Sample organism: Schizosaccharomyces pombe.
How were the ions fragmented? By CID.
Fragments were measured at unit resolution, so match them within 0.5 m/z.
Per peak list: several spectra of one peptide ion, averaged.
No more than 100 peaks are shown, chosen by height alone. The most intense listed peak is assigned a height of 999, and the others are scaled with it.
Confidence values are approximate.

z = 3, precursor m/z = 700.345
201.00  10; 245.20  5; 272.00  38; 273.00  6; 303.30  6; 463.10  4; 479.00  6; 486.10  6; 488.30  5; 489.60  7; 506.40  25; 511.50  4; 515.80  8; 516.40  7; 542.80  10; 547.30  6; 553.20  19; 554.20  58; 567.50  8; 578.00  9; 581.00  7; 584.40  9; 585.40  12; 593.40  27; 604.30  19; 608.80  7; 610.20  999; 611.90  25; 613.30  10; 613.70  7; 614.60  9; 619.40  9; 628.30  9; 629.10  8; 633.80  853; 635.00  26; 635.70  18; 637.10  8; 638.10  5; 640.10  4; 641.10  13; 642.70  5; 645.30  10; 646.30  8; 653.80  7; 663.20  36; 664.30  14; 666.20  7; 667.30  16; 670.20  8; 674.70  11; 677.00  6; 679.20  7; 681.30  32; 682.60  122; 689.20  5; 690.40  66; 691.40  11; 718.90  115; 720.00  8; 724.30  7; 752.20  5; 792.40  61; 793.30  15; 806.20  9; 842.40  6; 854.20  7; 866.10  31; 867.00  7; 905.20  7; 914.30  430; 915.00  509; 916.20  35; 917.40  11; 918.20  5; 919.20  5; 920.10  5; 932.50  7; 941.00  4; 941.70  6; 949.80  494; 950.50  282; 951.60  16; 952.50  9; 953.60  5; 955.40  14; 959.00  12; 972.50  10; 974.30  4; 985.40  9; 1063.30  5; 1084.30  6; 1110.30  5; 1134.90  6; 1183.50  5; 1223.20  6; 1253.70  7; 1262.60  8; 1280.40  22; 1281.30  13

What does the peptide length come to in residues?
It contains 19 residues.

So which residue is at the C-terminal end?
Lysine, i.e. K.

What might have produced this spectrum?
SIAPFFGVPVVMHSDHC[Carbamidomethyl]AK
Estimated confidence: almost certain
Close rivals: -

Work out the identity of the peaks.
  272.00 b3
  610.20 y16^3+
  633.80 y17^3+
  663.20 b6
  664.30 b6 13C
  681.30 y12-H2O^2+
  682.60 b13-H2O^2+
  690.40 y12^2+
  718.90 y13^2+
  792.40 y14^2+
  866.10 y15^2+
  914.30 y16^2+
  949.80 y17^2+
  1280.40 y11
  1281.30 y11 13C

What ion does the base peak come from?
m/z 610.20 is identified as y16^3+, representing the last 16 residues (PFFGVPVVMHSDHCAK), charge 3+.

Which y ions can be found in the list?
y11, y12, y13, y14, y15, y16 and y17.